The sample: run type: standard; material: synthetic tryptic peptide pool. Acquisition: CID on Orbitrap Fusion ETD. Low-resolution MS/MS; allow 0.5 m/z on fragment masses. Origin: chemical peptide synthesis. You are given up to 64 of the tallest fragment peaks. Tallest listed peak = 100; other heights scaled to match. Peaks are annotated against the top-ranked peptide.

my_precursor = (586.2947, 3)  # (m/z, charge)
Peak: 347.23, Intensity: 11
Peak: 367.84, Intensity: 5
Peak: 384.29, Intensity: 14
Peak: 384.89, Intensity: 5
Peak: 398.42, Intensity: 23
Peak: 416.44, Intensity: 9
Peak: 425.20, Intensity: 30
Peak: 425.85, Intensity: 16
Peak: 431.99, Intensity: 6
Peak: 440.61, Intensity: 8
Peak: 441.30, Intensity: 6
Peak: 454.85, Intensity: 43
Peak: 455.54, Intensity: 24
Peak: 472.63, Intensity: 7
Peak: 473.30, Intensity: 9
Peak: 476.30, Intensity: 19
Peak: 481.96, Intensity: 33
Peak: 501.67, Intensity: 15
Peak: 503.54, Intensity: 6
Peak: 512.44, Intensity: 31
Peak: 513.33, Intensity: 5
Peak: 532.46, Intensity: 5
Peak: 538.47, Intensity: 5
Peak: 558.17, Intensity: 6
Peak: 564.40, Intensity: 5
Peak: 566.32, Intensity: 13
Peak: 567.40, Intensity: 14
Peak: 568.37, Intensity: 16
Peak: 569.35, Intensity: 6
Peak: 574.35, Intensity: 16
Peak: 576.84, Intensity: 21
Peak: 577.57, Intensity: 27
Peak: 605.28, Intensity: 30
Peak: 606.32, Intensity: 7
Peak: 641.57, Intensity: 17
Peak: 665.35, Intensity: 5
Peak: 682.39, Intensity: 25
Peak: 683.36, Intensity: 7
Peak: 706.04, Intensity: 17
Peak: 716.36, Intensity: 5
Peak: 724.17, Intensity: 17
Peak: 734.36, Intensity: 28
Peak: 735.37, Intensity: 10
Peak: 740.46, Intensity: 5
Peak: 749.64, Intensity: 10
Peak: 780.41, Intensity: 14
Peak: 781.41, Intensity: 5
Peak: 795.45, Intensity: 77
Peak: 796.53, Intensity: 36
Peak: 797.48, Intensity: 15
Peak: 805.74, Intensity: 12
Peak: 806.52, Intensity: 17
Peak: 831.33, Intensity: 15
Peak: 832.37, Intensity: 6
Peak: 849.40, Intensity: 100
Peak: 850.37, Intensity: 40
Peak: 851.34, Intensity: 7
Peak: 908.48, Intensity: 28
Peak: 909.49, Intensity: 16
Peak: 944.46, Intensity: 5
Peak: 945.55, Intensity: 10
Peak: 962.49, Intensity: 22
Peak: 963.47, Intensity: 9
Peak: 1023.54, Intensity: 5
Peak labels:
m/z 347.23: y3 +SLK
m/z 476.30: y4 +E
m/z 605.28: y5 +E
m/z 734.36: y6 +E
m/z 367.84: y6(2+)
m/z 849.40: y7 +D
m/z 425.20: y7(2+)
m/z 962.49: y8 +L
m/z 481.96: y8(2+)
m/z 538.47: y9(2+) +L
m/z 567.40: b4
m/z 682.39: b5 +D
m/z 795.45: b6 +L
m/z 398.42: b6(2+)
m/z 908.48: b7 +L
m/z 454.85: b7(2+)
m/z 1023.54: b8 +D
m/z 512.44: b8(2+)
m/z 576.84: b9(2+) +E
m/z 641.57: b10(2+) +E
m/z 706.04: b11(2+) +E
m/z 749.64: b12(2+) +S
m/z 716.36: y6-18
m/z 944.46: y8-18
m/z 665.35: b5-17
m/z 740.46: b12-18(2+)
m/z 606.32: y5+i
m/z 683.36: b5+i
m/z 735.37: y6+i
m/z 796.53: b6+i
m/z 850.37: y7+i
m/z 909.49: b7+i
m/z 963.47: y8+i
Possible peptides:
#1 KYFQDLLDEEESLK: 0.99
Modifications: none
Theoretical neutral mass: 1755.8567 Da
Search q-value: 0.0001
Order taken from the database: K1-Q4, L13-K14